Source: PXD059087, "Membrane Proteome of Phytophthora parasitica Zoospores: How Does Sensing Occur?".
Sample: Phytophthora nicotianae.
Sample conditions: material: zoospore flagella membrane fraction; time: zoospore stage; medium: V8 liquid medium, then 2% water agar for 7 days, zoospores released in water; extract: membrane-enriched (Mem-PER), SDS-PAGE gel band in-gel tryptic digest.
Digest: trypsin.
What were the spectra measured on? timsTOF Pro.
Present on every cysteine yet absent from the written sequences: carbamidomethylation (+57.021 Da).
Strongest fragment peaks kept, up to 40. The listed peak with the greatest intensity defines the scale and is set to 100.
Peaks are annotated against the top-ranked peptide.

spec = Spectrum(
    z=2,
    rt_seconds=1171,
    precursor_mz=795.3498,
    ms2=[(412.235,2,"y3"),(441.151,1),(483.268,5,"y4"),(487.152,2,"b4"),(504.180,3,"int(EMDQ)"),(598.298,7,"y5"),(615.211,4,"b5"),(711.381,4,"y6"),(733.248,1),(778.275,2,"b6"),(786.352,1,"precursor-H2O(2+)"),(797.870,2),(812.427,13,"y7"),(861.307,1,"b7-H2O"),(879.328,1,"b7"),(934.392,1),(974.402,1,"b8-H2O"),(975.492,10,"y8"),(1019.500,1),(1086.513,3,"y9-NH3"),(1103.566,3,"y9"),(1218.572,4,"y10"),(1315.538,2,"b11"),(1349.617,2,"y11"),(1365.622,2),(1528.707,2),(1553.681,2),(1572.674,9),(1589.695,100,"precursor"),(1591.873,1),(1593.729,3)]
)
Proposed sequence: (pyro)-QEMDQYTIDAHQK
Match confidence: 99%
Molecular formula: C67H100N18O25S | Mass error: +1.4 ppm | Explained intensity: 87% | Cleavages seen: 10 of 12 | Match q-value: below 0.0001 | Observed mass: 1588.685 Da | Order not shown by the fragments: Q1-E2, Q12-K13